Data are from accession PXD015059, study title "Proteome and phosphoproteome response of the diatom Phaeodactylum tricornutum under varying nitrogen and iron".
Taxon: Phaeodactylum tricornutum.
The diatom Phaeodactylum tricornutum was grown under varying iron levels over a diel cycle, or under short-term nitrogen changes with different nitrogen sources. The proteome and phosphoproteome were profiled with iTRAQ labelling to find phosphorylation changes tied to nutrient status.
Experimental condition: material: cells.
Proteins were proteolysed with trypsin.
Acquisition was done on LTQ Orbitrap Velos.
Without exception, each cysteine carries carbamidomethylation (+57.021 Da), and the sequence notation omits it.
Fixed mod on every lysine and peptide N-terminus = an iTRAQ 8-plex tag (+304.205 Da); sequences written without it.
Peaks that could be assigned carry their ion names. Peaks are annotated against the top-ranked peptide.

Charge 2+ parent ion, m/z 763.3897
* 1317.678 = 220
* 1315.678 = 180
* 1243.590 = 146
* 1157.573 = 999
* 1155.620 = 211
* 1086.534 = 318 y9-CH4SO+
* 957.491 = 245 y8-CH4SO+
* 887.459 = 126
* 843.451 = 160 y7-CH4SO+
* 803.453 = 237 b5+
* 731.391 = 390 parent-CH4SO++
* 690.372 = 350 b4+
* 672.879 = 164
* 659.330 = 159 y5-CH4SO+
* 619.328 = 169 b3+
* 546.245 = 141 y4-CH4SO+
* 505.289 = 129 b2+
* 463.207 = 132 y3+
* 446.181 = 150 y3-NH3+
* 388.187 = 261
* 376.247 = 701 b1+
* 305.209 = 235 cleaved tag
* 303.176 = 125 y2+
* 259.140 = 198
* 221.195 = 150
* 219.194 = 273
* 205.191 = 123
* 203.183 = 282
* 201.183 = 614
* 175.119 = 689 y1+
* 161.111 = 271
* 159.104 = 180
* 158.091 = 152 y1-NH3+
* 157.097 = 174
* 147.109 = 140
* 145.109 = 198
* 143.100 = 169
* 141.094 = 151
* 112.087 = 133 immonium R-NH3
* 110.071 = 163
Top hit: AENALLM[Oxidation]CQR (near certain)
PTMs: oxidation on M7
Molecular formula: C55[13C]7H108N19[15N]O20S2
Share of listed intensity explained: 46%
Neutral mass: 1524.765 Da
Order not fixed by the main ion series: L6-M7